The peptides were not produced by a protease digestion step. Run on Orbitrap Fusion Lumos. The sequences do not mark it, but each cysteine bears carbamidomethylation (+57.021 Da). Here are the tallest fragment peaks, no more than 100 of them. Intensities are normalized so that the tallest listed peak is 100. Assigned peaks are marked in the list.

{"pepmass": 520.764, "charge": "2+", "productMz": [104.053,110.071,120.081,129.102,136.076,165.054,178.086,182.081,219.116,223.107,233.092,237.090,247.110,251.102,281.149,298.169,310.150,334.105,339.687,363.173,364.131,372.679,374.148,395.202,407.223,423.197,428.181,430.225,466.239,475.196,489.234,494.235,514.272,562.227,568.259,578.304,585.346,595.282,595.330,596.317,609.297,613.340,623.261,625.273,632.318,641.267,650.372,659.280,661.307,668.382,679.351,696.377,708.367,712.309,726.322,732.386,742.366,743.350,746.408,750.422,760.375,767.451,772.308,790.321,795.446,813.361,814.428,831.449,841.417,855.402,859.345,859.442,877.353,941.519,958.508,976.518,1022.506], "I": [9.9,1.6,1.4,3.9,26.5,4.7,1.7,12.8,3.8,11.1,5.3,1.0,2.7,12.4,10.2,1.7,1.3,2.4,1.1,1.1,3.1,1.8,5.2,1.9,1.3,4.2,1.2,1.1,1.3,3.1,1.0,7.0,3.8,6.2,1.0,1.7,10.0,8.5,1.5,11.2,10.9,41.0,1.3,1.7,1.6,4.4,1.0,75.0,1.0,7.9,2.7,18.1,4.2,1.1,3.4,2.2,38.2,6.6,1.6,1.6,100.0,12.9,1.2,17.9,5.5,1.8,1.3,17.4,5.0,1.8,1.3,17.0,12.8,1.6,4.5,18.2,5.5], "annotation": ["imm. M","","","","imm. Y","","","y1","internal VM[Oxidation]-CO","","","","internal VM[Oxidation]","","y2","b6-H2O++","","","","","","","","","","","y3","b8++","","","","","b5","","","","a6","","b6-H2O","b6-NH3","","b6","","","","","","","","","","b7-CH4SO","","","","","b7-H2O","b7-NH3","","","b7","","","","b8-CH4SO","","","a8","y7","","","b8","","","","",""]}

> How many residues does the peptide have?
Length: 9 residues.

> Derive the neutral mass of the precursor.
From (m/z − 1.00728) × 2 we get 1039.513 Da.

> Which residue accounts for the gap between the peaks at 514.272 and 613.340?
Observed difference: 99.068. Matching residue: valine (V). Residue mass: 99.068.

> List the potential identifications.
- QARASVM[Oxidation]VY (0.99)

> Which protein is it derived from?
Ena/VASP-like protein (EVL, Q9UI08, Homo sapiens), residues 8 to 16.

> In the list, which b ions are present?
b5, b6, b7 and b8.

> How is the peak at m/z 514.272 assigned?
The m/z 514.272 peak is b5, meaning the first 5 residues (QARAS), charge 1+.

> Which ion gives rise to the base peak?
At m/z 760.375 the ion is b7, which denotes the first 7 residues (QARASVM), charge 1+.